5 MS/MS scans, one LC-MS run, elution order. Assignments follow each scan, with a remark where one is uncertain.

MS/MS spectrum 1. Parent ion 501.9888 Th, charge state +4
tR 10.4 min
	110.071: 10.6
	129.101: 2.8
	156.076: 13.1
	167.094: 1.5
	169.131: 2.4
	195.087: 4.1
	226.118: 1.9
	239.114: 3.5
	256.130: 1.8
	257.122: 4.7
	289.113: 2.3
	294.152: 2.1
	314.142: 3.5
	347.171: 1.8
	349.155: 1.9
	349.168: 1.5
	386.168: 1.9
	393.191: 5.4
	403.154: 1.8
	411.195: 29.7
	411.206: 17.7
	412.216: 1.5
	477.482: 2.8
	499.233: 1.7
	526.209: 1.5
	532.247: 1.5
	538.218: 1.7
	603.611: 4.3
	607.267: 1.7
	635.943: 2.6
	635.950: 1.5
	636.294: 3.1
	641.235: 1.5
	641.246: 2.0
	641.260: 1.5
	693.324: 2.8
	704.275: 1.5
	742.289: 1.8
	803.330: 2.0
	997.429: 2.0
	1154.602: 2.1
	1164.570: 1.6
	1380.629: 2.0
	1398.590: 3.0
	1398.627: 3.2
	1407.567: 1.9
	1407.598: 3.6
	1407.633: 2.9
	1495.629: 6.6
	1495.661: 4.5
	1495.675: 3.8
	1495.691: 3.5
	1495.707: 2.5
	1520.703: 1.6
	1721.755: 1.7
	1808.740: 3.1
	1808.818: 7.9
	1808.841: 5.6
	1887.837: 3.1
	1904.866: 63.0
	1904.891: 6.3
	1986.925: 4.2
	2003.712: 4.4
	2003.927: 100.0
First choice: VPSSNIGHVEDKTDDPGTH 99%
PTMs: none
Bonds covered: 12 of 18
Protein's organism: Homo sapiens
Precursor neutral mass: 2003.926 Da
Fragment ions:
	110.071: 10.6 imm H
	129.101: 2.8 ?
	156.076: 13.1 y1
	167.094: 1.5 ?
	169.131: 2.4 a2
	195.087: 4.1 ?
	226.118: 1.9 ?
	239.114: 3.5 y2-H2O
	256.130: 1.8 ?
	257.122: 4.7 y2
	289.113: 2.3 int. SSN
	294.152: 2.1 int. GHV
	314.142: 3.5 y3
	347.171: 1.8 ?
	349.155: 1.9 ?
	349.168: 1.5 ?
	386.168: 1.9 ?
	393.191: 5.4 y4-H2O
	403.154: 1.8 ?
	411.195: 29.7 y4
	411.206: 17.7 ?
	412.216: 1.5 ?
	477.482: 2.8 ?
	499.233: 1.7 ?
	526.209: 1.5 ?
	532.247: 1.5 b15³⁺
	538.218: 1.7 ?
	603.611: 4.3 y17³⁺
	607.267: 1.7 y11²⁺
	635.943: 2.6 ?
	635.950: 1.5 y18³⁺
	636.294: 3.1 ?
	641.235: 1.5 ?
	641.246: 2.0 y6
	641.260: 1.5 ?
	693.324: 2.8 ?
	704.275: 1.5 ?
	742.289: 1.8 y7
	803.330: 2.0 ?
	997.429: 2.0 ?
	1154.602: 2.1 ?
	1164.570: 1.6 ?
	1380.629: 2.0 ?
	1398.590: 3.0 ?
	1398.627: 3.2 ?
	1407.567: 1.9 ?
	1407.598: 3.6 y13
	1407.633: 2.9 ?
	1495.629: 6.6 ?
	1495.661: 4.5 ?
	1495.675: 3.8 ?
	1495.691: 3.5 ?
	1495.707: 2.5 ?
	1520.703: 1.6 y14
	1721.755: 1.7 y16
	1808.740: 3.1 ?
	1808.818: 7.9 y17
	1808.841: 5.6 ?
	1887.837: 3.1 y18-H2O
	1904.866: 63.0 ?
	1904.891: 6.3 ?
	1986.925: 4.2 ?
	2003.712: 4.4 ?
	2003.927: 100.0 ?

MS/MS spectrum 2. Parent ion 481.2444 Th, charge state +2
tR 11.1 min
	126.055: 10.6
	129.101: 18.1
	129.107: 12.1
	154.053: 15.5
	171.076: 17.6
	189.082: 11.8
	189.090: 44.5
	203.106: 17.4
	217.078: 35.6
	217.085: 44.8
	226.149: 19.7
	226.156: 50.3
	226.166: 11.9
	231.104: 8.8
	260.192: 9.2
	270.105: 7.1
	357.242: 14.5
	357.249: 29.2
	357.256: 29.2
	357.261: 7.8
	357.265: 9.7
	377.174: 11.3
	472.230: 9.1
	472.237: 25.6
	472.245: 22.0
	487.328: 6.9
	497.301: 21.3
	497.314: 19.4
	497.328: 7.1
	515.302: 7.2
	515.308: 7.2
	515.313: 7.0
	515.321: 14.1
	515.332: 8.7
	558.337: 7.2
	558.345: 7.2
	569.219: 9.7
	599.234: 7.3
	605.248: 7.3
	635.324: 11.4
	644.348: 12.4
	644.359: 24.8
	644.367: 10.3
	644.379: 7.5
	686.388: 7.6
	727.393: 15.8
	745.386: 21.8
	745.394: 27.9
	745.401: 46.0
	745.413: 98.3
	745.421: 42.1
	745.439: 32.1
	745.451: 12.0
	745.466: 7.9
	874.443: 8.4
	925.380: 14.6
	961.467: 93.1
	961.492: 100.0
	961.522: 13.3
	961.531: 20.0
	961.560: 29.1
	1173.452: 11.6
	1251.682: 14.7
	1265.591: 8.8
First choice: SETEGTPKL 95%
PTMs: none
Bonds covered: 6 of 8
Protein's organism: Homo sapiens
Precursor neutral mass: 960.474 Da
Fragment ions:
	126.055: 10.6 ?
	129.101: 18.1 ?
	129.107: 12.1 ?
	154.053: 15.5 ?
	171.076: 17.6 ?
	189.082: 11.8 ?
	189.090: 44.5 a2
	203.106: 17.4 ?
	217.078: 35.6 ?
	217.085: 44.8 b2
	226.149: 19.7 ?
	226.156: 50.3 ?
	226.166: 11.9 ?
	231.104: 8.8 ?
	260.192: 9.2 y2
	270.105: 7.1 ?
	357.242: 14.5 ?
	357.249: 29.2 y3
	357.256: 29.2 ?
	357.261: 7.8 ?
	357.265: 9.7 ?
	377.174: 11.3 ?
	472.230: 9.1 ?
	472.237: 25.6 precursor-H2O²⁺
	472.245: 22.0 ?
	487.328: 6.9 ?
	497.301: 21.3 ?
	497.314: 19.4 y5-H2O
	497.328: 7.1 ?
	515.302: 7.2 ?
	515.308: 7.2 ?
	515.313: 7.0 ?
	515.321: 14.1 y5
	515.332: 8.7 ?
	558.337: 7.2 ?
	558.345: 7.2 ?
	569.219: 9.7 ?
	599.234: 7.3 ?
	605.248: 7.3 b6
	635.324: 11.4 ?
	644.348: 12.4 ?
	644.359: 24.8 y6
	644.367: 10.3 ?
	644.379: 7.5 ?
	686.388: 7.6 ?
	727.393: 15.8 y7-H2O
	745.386: 21.8 ?
	745.394: 27.9 ?
	745.401: 46.0 ?
	745.413: 98.3 y7
	745.421: 42.1 ?
	745.439: 32.1 ?
	745.451: 12.0 ?
	745.466: 7.9 ?
	874.443: 8.4 y8
	925.380: 14.6 ?
	961.467: 93.1 ?
	961.492: 100.0 ?
	961.522: 13.3 ?
	961.531: 20.0 ?
	961.560: 29.1 ?
	1173.452: 11.6 ?
	1251.682: 14.7 ?
	1265.591: 8.8 ?

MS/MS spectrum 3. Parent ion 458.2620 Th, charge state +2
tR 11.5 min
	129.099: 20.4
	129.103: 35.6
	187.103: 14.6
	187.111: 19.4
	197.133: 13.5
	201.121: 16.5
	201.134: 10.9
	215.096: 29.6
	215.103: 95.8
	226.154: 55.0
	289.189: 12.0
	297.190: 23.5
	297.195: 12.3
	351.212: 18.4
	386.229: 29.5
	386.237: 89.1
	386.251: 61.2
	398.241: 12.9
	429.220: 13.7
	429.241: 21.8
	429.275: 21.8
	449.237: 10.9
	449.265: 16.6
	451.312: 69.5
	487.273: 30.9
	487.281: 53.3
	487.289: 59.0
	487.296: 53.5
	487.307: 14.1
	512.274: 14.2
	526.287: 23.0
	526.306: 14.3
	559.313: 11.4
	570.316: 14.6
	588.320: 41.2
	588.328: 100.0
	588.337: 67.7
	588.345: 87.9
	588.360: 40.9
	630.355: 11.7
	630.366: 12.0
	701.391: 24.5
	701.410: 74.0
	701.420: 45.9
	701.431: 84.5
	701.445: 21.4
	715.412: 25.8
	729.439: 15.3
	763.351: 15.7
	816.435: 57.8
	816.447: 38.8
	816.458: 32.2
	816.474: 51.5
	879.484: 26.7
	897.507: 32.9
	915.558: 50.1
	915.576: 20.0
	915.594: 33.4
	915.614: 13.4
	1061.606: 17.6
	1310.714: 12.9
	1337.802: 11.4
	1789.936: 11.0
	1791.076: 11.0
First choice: VDITTPKAA 99%
PTMs: none
Bonds covered: 6 of 8
Protein's organism: Homo sapiens
Precursor neutral mass: 914.509 Da
Fragment ions:
	129.099: 20.4 ?
	129.103: 35.6 ?
	187.103: 14.6 ?
	187.111: 19.4 a2
	197.133: 13.5 ?
	201.121: 16.5 ?
	201.134: 10.9 ?
	215.096: 29.6 ?
	215.103: 95.8 b2
	226.154: 55.0 ?
	289.189: 12.0 y3
	297.190: 23.5 ?
	297.195: 12.3 int. PKA
	351.212: 18.4 y7²⁺
	386.229: 29.5 ?
	386.237: 89.1 y4
	386.251: 61.2 ?
	398.241: 12.9 int. TPKA
	429.220: 13.7 ?
	429.241: 21.8 ?
	429.275: 21.8 ?
	449.237: 10.9 ?
	449.265: 16.6 ?
	451.312: 69.5 ?
	487.273: 30.9 ?
	487.281: 53.3 ?
	487.289: 59.0 y5
	487.296: 53.5 ?
	487.307: 14.1 ?
	512.274: 14.2 b5-H2O
	526.287: 23.0 ?
	526.306: 14.3 ?
	559.313: 11.4 ?
	570.316: 14.6 ?
	588.320: 41.2 ?
	588.328: 100.0 ?
	588.337: 67.7 y6
	588.345: 87.9 ?
	588.360: 40.9 ?
	630.355: 11.7 ?
	630.366: 12.0 ?
	701.391: 24.5 ?
	701.410: 74.0 ?
	701.420: 45.9 y7
	701.431: 84.5 ?
	701.445: 21.4 ?
	715.412: 25.8 ?
	729.439: 15.3 ?
	763.351: 15.7 ?
	816.435: 57.8 ?
	816.447: 38.8 y8
	816.458: 32.2 ?
	816.474: 51.5 ?
	879.484: 26.7 ?
	897.507: 32.9 ?
	915.558: 50.1 ?
	915.576: 20.0 ?
	915.594: 33.4 ?
	915.614: 13.4 ?
	1061.606: 17.6 ?
	1310.714: 12.9 ?
	1337.802: 11.4 ?
	1789.936: 11.0 ?
	1791.076: 11.0 ?

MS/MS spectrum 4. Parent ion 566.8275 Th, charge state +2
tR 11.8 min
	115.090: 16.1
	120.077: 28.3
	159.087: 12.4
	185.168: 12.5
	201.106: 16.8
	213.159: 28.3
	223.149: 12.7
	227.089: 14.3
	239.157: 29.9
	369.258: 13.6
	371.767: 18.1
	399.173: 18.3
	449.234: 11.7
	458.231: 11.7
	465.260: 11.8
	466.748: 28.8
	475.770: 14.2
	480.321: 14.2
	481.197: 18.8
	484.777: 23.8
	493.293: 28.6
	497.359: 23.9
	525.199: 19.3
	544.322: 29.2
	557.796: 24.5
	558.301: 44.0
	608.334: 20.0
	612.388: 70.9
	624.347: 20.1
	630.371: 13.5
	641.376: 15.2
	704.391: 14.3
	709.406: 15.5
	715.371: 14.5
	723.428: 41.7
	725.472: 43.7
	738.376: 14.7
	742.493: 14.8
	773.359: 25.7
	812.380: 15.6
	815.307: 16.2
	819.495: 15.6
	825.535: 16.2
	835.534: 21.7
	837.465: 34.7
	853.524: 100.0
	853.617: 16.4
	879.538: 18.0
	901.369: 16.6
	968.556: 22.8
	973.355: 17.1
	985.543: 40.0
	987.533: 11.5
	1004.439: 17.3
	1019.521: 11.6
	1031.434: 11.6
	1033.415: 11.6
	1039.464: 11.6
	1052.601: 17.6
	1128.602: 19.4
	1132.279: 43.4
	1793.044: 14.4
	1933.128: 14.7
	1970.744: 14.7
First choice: LVRKDLQNF 80%; alternatively something else 20%
Precursor neutral mass: 1131.640 Da
Fragment ions:
	115.090: 16.1 ?
	120.077: 28.3 ?
	159.087: 12.4 ?
	185.168: 12.5 a2
	201.106: 16.8 ?
	213.159: 28.3 b2
	223.149: 12.7 ?
	227.089: 14.3 ?
	239.157: 29.9 ?
	369.258: 13.6 b3
	371.767: 18.1 ?
	399.173: 18.3 ?
	449.234: 11.7 ?
	458.231: 11.7 ?
	465.260: 11.8 ?
	466.748: 28.8 ?
	475.770: 14.2 b8-NH3²⁺
	480.321: 14.2 b4-NH3
	481.197: 18.8 ?
	484.777: 23.8 ?
	493.293: 28.6 ?
	497.359: 23.9 b4
	525.199: 19.3 ?
	544.322: 29.2 ?
	557.796: 24.5 ?
	558.301: 44.0 ?
	608.334: 20.0 ?
	612.388: 70.9 b5
	624.347: 20.1 ?
	630.371: 13.5 ?
	641.376: 15.2 ?
	704.391: 14.3 ?
	709.406: 15.5 ?
	715.371: 14.5 ?
	723.428: 41.7 ?
	725.472: 43.7 b6
	738.376: 14.7 ?
	742.493: 14.8 ?
	773.359: 25.7 ?
	812.380: 15.6 ?
	815.307: 16.2 ?
	819.495: 15.6 ?
	825.535: 16.2 a7
	835.534: 21.7 ?
	837.465: 34.7 ?
	853.524: 100.0 b7
	853.617: 16.4 ?
	879.538: 18.0 ?
	901.369: 16.6 ?
	968.556: 22.8 ?
	973.355: 17.1 ?
	985.543: 40.0 ?
	987.533: 11.5 ?
	1004.439: 17.3 ?
	1019.521: 11.6 ?
	1031.434: 11.6 ?
	1033.415: 11.6 ?
	1039.464: 11.6 ?
	1052.601: 17.6 ?
	1128.602: 19.4 ?
	1132.279: 43.4 ?
	1793.044: 14.4 ?
	1933.128: 14.7 ?
	1970.744: 14.7 ?

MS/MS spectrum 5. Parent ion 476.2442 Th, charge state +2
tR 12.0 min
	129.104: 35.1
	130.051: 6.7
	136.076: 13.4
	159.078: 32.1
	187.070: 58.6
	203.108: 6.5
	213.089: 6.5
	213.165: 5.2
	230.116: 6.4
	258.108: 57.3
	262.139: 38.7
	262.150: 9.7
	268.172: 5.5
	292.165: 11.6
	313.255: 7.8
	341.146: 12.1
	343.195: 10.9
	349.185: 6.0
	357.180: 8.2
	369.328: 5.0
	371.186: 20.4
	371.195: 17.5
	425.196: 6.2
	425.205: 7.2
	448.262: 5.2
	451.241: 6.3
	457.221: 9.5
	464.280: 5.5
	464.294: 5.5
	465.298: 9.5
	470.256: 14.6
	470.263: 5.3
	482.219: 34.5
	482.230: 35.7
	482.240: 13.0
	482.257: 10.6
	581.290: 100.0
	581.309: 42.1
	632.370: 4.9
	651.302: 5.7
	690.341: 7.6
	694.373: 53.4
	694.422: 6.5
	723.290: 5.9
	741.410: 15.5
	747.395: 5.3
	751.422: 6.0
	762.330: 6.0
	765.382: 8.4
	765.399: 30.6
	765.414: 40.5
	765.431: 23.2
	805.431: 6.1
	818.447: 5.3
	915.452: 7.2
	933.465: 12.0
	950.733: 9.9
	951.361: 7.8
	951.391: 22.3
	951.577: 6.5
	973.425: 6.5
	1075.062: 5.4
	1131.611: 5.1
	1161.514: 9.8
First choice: DAAIVGYKD 98%
PTMs: none
Bonds covered: 7 of 8
Protein's organism: Homo sapiens
Precursor neutral mass: 950.474 Da
Fragment ions:
	129.104: 35.1 ?
	130.051: 6.7 ?
	136.076: 13.4 imm Y
	159.078: 32.1 a2
	187.070: 58.6 b2
	203.108: 6.5 ?
	213.089: 6.5 ?
	213.165: 5.2 ?
	230.116: 6.4 a3
	258.108: 57.3 b3
	262.139: 38.7 y2
	262.150: 9.7 ?
	268.172: 5.5 ?
	292.165: 11.6 int. YK
	313.255: 7.8 ?
	341.146: 12.1 ?
	343.195: 10.9 a4
	349.185: 6.0 int. GYK
	357.180: 8.2 ?
	369.328: 5.0 ?
	371.186: 20.4 ?
	371.195: 17.5 b4
	425.196: 6.2 ?
	425.205: 7.2 y3
	448.262: 5.2 ?
	451.241: 6.3 ?
	457.221: 9.5 ?
	464.280: 5.5 ?
	464.294: 5.5 ?
	465.298: 9.5 ?
	470.256: 14.6 ?
	470.263: 5.3 b5
	482.219: 34.5 ?
	482.230: 35.7 y4
	482.240: 13.0 ?
	482.257: 10.6 ?
	581.290: 100.0 y5
	581.309: 42.1 ?
	632.370: 4.9 ?
	651.302: 5.7 ?
	690.341: 7.6 b7
	694.373: 53.4 y6
	694.422: 6.5 ?
	723.290: 5.9 ?
	741.410: 15.5 ?
	747.395: 5.3 y7-H2O
	751.422: 6.0 ?
	762.330: 6.0 ?
	765.382: 8.4 ?
	765.399: 30.6 ?
	765.414: 40.5 y7
	765.431: 23.2 ?
	805.431: 6.1 ?
	818.447: 5.3 b8
	915.452: 7.2 ?
	933.465: 12.0 ?
	950.733: 9.9 ?
	951.361: 7.8 ?
	951.391: 22.3 ?
	951.577: 6.5 ?
	973.425: 6.5 ?
	1075.062: 5.4 ?
	1131.611: 5.1 ?
	1161.514: 9.8 ?

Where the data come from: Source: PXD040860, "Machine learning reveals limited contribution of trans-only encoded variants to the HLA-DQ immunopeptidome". Organism: Homo sapiens. Conditions of this sample: run type: fraction series; strain: IHW09084; material: HLA-homozygous B lymphoblastoid cells; medium: RPMI with 15% fetal bovine serum and sodium pyruvate; extract: HLA-DQ-bound peptides (SPVL3 antibody affinity eluate); fraction: RP-HPLC fraction 16. The spectra come from peptides that were not subjected to protease digestion. The measurements were made on TripleTOF 5600.